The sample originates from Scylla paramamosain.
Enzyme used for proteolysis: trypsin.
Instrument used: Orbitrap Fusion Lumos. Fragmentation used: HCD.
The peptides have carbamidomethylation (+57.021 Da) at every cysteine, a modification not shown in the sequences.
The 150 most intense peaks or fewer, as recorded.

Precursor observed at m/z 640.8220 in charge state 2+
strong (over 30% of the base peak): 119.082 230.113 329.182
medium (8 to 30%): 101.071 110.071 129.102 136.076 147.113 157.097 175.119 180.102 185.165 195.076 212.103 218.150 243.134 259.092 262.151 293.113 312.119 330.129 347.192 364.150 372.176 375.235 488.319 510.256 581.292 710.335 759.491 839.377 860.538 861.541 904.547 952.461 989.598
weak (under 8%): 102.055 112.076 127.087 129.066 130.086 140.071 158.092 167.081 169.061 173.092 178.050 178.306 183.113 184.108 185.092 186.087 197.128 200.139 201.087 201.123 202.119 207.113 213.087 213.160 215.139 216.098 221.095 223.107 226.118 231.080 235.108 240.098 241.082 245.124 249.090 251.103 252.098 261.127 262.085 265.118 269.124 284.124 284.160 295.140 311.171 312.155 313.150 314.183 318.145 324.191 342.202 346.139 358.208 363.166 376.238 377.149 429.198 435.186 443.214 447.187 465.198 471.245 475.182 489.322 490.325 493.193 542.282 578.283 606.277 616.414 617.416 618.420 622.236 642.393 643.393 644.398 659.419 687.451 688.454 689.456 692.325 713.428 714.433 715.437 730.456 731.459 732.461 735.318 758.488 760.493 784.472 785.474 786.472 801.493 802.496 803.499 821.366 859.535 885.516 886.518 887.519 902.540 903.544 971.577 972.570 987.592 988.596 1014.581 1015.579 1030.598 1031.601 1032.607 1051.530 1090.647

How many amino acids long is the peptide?
Residue count: 11.

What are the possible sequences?
TQVIEEAYEAK
Chance of being right: 0.99
Could also be: -

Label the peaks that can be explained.
101.071 (Q immonium), 102.055 (E immonium), 129.102 (y1-H2O), 130.086 (y1-NH3), 136.076 (Y immonium), 147.113 (y1), 200.139 (y2-H2O), 201.123 (y2-NH3), 202.119 (a2), 212.103 (b2-H2O), 213.087 (b2-NH3), 218.150 (y2), 230.113 (b2), 311.171 (b3-H2O), 312.119 (int(EEA-H2O)), 312.155 (b3-NH3), 324.191 (int(VIE-H2O)), 329.182 (b3), 330.129 (int(EEA)), 342.202 (int(VIE)), 346.139 (int(EAY-H2O)), 347.192 (y3), 364.150 (int(EAY)), 372.176 (int(IEE)), 435.186 (int(AYEA)), 443.214 (int(IEEA)), 471.245 (int(VIEE)), 493.193 (int(EEAY)), 510.256 (y4), 581.292 (y5), 692.325 (y6-H2O), 710.335 (y6), 821.366 (y7-H2O), 839.377 (y7), 952.461 (y8), 1051.530 (y9)

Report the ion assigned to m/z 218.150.
Ion y2 is the peak at m/z 218.150: the last 2 residues (AK), charge 1+.

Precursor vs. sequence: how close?
Calc. m/z 640.8221, error -0.1 ppm.